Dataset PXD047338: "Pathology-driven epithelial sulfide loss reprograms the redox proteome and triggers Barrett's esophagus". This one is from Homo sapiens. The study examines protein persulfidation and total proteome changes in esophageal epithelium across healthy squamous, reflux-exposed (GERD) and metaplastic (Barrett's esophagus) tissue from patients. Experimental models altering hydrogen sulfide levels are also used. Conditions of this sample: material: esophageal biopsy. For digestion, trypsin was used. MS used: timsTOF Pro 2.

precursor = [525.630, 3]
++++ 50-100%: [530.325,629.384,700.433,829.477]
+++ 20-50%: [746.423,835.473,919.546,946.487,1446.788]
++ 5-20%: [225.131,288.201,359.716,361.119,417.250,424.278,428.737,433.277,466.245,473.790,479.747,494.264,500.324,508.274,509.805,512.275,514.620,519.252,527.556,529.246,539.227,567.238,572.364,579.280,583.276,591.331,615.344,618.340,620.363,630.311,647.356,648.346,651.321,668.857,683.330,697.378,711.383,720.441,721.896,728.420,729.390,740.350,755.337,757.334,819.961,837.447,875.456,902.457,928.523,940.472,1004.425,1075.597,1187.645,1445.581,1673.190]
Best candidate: KGGKEFVEAVLELR
Estimated confidence: 0.99
Calculated monoisotopic mass: 1573.8828 Da; Cleavages seen: 9 of 13; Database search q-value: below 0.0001; Order taken from the database: G2-E5, L13-R14
Fragment matches:
288.201  y(2)
417.250  y(3)
530.325  y(4)
700.433  y(6)
829.477  y(7)
1075.597  y(9)
1446.788  y(13)
647.356  b(6)
746.423  b(7)
875.456  b(8)
946.487  b(9)
1187.645  y(10)-NH3
225.131  b(3)-H2O
728.420  b(7)-H2O
729.390  b(7)-NH3